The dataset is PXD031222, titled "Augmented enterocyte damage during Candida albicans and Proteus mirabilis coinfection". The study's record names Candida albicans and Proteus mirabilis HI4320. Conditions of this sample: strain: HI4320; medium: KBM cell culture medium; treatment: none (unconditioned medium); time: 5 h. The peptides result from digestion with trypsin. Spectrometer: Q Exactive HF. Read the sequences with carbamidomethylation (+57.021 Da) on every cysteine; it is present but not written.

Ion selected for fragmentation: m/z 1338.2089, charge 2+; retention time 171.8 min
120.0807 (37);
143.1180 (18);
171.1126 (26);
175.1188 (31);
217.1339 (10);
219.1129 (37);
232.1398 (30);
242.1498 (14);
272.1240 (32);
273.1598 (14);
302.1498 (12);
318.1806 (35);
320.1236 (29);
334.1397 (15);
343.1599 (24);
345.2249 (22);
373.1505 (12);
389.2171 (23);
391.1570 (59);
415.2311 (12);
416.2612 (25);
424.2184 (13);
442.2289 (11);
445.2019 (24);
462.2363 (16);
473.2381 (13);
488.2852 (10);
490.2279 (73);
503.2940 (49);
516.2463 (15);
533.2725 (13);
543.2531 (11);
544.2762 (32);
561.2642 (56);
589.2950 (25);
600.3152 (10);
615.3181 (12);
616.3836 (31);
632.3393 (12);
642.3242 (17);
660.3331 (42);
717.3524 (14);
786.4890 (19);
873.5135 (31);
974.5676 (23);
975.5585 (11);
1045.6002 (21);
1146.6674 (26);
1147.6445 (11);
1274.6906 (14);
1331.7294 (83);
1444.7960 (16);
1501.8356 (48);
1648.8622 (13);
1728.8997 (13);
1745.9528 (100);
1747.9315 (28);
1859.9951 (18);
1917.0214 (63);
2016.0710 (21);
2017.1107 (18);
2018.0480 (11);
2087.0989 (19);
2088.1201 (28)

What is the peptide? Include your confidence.
VGDFAVAVGNPFGLGQTATSGIISALGR
ID confidence: 0.99

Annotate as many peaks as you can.
| m/z | ion |
|---|---|
| 1745.9528 | y18 |
| 1331.7294 | y14 |
| 490.2279 | b5 |
| 1917.0214 | y20 |
| 503.2940 | y5 |
| 1501.8356 | y16 |
| 660.3331 | b7 |
| 120.0807 | imm F |
| 219.1129 | int. FA |
| 318.1806 | int. FAV |
| 272.1240 | b3 |
| 616.3836 | y6 |
| 175.1188 | y1 |
| 873.5135 | y9 |
| 232.1398 | y2 |
| 320.1236 | int. GDF |
| 171.1126 | int. AV |
| 416.2612 | y4 |
| 589.2950 | b6 |
| 974.5676 | y10 |
| 389.2171 | int. FAVA |
| 345.2249 | y3 |
| 2016.0710 | y21 |
| 1045.6002 | y11 |
| 2087.0989 | y22 |
| 786.4890 | y8 |
| 143.1180 | int. AV-CO |
| 1859.9951 | y19 |
| 642.3242 | b7-H2O |
| 462.2363 | a5 |
| 1444.7960 | y15 |
| 334.1397 | int. DFA |
| 1274.6906 | y13 |
| 242.1498 | int. AVA |
| 632.3393 | a7 |
| 302.1498 | int. PFG |
| 415.2311 | int. PFGL |
| 600.3152 | int. PFGLGQ |

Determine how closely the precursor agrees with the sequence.
Theoretical m/z = 1338.2112, thus error = -1.7 ppm.

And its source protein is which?
Protease (degQ, B4EXL6, Proteus mirabilis), residues 169 to 196.